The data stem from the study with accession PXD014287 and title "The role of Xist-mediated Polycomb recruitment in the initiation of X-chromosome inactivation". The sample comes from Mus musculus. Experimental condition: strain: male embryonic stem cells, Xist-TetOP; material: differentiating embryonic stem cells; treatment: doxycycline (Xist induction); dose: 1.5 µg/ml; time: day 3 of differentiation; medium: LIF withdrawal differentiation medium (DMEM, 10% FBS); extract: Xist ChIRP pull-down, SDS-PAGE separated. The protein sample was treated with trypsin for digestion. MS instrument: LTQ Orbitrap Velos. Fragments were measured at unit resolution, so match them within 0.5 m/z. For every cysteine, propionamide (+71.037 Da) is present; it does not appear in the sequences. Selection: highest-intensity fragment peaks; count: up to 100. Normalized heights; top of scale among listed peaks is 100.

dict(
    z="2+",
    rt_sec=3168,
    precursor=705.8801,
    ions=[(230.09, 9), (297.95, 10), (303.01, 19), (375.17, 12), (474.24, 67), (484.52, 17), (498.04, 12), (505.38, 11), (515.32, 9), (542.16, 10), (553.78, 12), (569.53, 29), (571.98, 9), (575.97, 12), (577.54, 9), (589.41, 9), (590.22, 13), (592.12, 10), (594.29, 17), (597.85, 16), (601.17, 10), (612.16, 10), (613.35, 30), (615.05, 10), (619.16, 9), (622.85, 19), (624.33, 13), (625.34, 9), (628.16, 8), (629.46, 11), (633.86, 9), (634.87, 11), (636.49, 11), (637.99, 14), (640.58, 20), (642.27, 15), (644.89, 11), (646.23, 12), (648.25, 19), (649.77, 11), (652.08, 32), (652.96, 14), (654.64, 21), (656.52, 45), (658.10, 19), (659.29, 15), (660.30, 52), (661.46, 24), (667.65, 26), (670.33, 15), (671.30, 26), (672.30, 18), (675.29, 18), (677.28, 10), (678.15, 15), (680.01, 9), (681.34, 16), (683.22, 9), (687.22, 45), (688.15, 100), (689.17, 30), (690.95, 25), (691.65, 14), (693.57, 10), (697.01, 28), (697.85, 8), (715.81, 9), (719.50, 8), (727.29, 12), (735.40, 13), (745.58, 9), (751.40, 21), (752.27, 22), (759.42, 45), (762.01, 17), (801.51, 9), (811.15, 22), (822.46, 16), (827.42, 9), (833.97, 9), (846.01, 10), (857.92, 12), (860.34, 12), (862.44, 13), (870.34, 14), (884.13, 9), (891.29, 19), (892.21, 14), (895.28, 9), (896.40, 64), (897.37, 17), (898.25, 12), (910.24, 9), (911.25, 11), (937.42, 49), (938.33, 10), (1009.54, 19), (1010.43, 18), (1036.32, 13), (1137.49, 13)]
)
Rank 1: VCGALHVADVSLR
How sure: very strong, 99%
Elemental formula: C60H103N19O18S
Mass error: +0.5 ppm
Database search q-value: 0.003
Protein's organism: Mus musculus
Neutral mass: 1409.746 Da
Cleavage: one end was not made by the enzyme
Peak annotations: 474.24 -> y4 | 896.40 -> y8 | 660.30 -> y6 | 937.42 -> b9 | 656.52 -> y12^2 | 759.42 -> y7 | 697.01 -> p-H2O^2 | 661.46 -> y6 13C | 751.40 -> b7 | 303.01 -> a3 | 1009.54 -> y9 | 897.37 -> y8 13C | 822.46 -> b8 | 642.27 -> y6-H2O | 1137.49 -> y11 | 375.17 -> y3 | 505.38 -> y9^2 | 938.33 -> b9 13C | 515.32 -> b5 | 589.41 -> y5